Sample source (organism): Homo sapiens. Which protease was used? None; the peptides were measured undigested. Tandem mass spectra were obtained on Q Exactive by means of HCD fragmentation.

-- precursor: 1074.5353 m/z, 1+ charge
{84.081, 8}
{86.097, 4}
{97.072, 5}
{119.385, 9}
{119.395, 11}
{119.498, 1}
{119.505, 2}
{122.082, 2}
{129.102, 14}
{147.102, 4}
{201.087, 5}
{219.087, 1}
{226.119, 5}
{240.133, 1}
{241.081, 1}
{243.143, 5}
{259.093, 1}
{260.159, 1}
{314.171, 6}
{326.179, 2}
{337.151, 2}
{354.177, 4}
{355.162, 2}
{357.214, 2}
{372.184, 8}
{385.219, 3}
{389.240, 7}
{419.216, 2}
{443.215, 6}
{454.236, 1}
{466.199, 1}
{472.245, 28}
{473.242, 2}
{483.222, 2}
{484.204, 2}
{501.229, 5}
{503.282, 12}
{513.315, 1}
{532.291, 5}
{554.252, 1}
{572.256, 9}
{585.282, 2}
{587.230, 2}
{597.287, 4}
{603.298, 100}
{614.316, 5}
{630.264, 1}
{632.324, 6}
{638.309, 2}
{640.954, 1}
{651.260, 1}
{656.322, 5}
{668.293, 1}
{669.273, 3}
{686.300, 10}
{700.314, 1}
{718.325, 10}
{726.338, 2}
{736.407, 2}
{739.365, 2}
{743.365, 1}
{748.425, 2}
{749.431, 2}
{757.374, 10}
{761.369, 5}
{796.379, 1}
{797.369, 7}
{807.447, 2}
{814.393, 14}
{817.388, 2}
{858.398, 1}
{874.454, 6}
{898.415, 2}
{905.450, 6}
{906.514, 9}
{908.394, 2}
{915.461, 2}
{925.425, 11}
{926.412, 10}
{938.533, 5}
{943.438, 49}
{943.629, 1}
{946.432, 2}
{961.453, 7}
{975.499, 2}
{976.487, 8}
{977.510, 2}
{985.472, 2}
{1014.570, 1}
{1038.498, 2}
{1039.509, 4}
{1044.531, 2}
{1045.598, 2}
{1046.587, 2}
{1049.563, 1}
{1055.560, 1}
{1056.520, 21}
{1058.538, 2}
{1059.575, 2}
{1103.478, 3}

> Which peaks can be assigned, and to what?
immonium K-NH3 (84.08), immonium L/I (86.10), b3 (357.21), y4 (419.22), b4 (472.25), y6-H2O (585.28), y6 (603.30), b6-H2O (638.31), b6 (656.32), y7-H2O (700.31), y7 (718.33), b7-H2O (739.37), b7 (757.37), b8-H2O (796.38), b8-NH3 (797.37), b8 (814.39), y8 (817.39), b9-H2O (925.43), b9-NH3 (926.41), b9 (943.44), y9 (946.43), p-H2O (1056.52)

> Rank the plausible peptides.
{"KEVDPSTGEL": "secure"}
Likely interfering peptide: AELEENKEL [z=1] - b2 (201.09), b3 (314.17), y3 (389.24), b4 (443.22), y4 (503.28), b5 (572.26), y5 (632.32), b6 (686.30), y6 (761.37), y7 (874.45)